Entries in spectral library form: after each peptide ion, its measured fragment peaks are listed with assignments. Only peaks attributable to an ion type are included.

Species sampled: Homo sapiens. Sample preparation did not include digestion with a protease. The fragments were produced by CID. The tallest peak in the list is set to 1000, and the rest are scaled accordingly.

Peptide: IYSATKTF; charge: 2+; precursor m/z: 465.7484
136.0759,"51" [immonium Y]
166.0863,"44" [y1]
249.1598,"374" [a2]
267.1340,"47" [y2]
277.1547,"476" [b2]
318.6712,"151" [y6-H2O++]
364.1865,"42" [b3]
400.2026,"48" [y7-H2O++]
417.2125,"35" [b4-H2O]
435.2282,"27" [b4]
496.2758,"61" [y4]
567.3149,"69" [y5]
636.3361,"246" [y6-H2O]
654.3467,"1000" [y6]
664.3737,"34" [b6]
747.4042,"22" [b7-H2O]
765.4156,"71" [b7]
799.3994,"85" [y7-H2O]
817.4101,"45" [y7]
Confidence: 99%